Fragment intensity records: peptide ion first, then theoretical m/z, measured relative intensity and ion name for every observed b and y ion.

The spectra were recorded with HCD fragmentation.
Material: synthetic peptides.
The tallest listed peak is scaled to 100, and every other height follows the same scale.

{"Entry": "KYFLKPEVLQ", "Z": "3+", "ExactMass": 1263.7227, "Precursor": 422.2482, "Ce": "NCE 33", "msms": [[147.076,100,"y1"],[260.160,9,"y2"],[292.166,15,"b2"],[357.213,1,"y6^2"],[439.234,16,"b3"],[453.758,11,"b7^2"],[503.292,19,"b8^2"],[552.318,25,"b4"],[559.834,2,"b9^2"],[680.413,13,"b5"],[906.508,5,"b7"],[1005.577,6,"b8"]]}

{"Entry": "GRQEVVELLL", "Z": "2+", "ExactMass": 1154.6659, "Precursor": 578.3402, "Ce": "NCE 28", "msms": [[132.102,6,"y1"],[214.130,1,"b2"],[245.186,23,"y2"],[285.653,1,"b5^2"],[335.188,3,"b6^2"],[358.270,1,"y3"],[399.709,21,"b7^2"],[456.251,30,"b8^2"],[471.231,3,"b4"],[487.313,1,"y4"],[512.793,3,"b9^2"],[570.299,8,"b5"],[586.381,1,"y5"],[669.368,12,"b6"],[798.410,63,"b7"],[911.495,100,"b8"],[1024.579,16,"b9"]]}

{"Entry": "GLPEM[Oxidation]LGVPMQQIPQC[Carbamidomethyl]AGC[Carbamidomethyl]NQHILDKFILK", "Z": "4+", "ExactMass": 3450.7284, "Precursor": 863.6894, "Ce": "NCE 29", "msms": [[147.113,2,"y1"],[171.113,2,"b2"],[187.144,2,"y3^2"],[260.197,3,"y2"],[373.281,2,"y3"],[520.349,3,"y4"],[544.244,5,"b5"],[648.444,7,"y5"],[657.328,8,"b6"],[681.349,24,"y17^3"],[714.349,4,"b7"],[719.043,2,"y18^3"],[804.416,3,"y20^3"],[813.417,21,"b8"],[828.948,3,"y14^2"],[876.555,4,"y7"],[880.447,10,"y22^3"],[908.964,11,"y15^2"],[910.470,3,"b9"],[972.993,2,"y16^2"],[1021.519,100,"y17^2"],[1041.511,4,"b10"],[1078.061,5,"y18^2"],[1142.090,3,"y19^2"],[1169.569,3,"b11"],[1271.640,3,"y21^2"],[1297.628,7,"b12"],[1410.712,2,"b13"]]}

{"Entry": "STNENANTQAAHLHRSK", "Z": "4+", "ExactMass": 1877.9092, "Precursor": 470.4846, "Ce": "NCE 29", "msms": [[147.113,7,"y1"],[189.087,47,"b2"],[389.228,16,"y6^2"],[390.246,9,"y3"],[424.746,26,"y7^2"],[432.173,13,"b4"],[460.265,100,"y8^2"],[524.294,38,"y9^2"],[527.305,26,"y4"],[546.215,15,"b5"],[574.818,94,"y10^2"],[617.253,14,"b6"],[631.839,52,"y11^2"],[640.389,19,"y5"],[667.358,22,"y12^2"],[724.379,19,"y13^2"],[788.901,7,"y14^2"],[919.522,6,"y8"]]}

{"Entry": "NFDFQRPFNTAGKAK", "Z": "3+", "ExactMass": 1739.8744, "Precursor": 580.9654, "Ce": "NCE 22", "msms": [[147.113,1,"y1"],[218.150,1,"y2"],[262.119,20,"b2"],[288.179,1,"y6^2"],[345.201,1,"y7^2"],[377.146,5,"b3"],[403.266,2,"y4"],[404.690,1,"b6^2"],[467.261,2,"y9^2"],[474.303,2,"y5"],[524.214,2,"b4"],[526.751,1,"b8^2"],[545.312,9,"y10^2"],[583.773,1,"b9^2"],[609.341,13,"y11^2"],[634.296,1,"b10^2"],[652.273,1,"b5"],[669.815,1,"b11^2"],[682.875,26,"y12^2"],[689.394,1,"y7"],[740.389,100,"y13^2"],[762.373,1,"b13^2"],[797.892,1,"b14^2"],[808.374,1,"b6"],[813.923,5,"y14^2"],[933.515,2,"y9"],[1052.495,1,"b8"]]}

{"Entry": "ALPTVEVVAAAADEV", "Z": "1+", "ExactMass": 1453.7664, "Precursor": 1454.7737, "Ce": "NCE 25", "msms": [[710.408,48,"b7"],[809.477,75,"b8"],[880.514,84,"b9"],[951.551,100,"b10"],[1022.588,62,"b11"],[1093.625,33,"b12"],[1337.695,21,"b14"]]}